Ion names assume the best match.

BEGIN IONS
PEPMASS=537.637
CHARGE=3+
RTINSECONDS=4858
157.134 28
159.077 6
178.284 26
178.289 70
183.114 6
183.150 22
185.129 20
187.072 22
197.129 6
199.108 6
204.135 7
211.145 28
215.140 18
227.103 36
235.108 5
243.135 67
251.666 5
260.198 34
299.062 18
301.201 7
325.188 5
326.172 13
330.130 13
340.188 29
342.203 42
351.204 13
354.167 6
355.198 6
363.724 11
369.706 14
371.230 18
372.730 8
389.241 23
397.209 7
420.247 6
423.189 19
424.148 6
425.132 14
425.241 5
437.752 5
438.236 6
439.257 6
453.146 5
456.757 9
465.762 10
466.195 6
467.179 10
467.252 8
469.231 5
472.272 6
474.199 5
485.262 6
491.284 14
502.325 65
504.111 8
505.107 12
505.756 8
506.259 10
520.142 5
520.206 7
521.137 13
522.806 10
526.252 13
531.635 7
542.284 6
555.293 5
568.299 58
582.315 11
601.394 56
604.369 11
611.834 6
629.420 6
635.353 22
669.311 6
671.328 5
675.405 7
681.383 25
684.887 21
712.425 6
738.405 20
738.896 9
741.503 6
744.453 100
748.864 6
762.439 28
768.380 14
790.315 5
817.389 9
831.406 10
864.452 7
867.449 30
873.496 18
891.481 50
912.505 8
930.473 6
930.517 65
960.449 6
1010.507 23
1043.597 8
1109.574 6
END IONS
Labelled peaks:
260.198 y2
389.241 y3
502.325 y4
251.666 y4^2+
601.394 y5
301.201 y5^2+
744.453 y6
372.730 y6^2+
873.496 y7
930.517 y8
465.762 y8^2+
1043.597 y9
635.353 y11^2+
684.887 y12^2+
243.135 b2
342.203 b3
439.257 b4
568.299 b5
681.383 b6
738.405 b7
867.449 b8
1010.507 b9
1109.574 b10
371.230 y3-H2O
363.724 y6-H2O^2+
912.505 y8-H2O
456.757 y8-H2O^2+
215.140 a2
531.635 precursor-H2O^3+
159.077 int. GE-CO
187.072 int. GE
197.129 int. VP
199.108 int. PE-CO
227.103 int. PE
326.172 int. EVP
330.130 int. GEE[Methyl]
340.188 int. PEI
397.209 int. PEIG
485.262 int. EE[Methyl]VI
526.252 int. PEIGE
669.311 int. PEIGEE[Methyl]
Rank 1: IEVPEIGEE[Methyl]VIEIK
Confidence: 0.90
Alternatives: none
Calculated mass: 1609.8815 Da
Intensity explained: 58%
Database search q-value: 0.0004
Protein match: Transcription termination/antitermination protein NusA (nusA, P0AFF8)
Order not fixed by the main ion series: I1-E2, I13-K14

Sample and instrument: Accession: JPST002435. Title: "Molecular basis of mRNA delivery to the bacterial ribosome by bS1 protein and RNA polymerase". Source organism: Escherichia coli. The peptides result from digestion with trypsin. Acquisition: HCD on Orbitrap Fusion Lumos.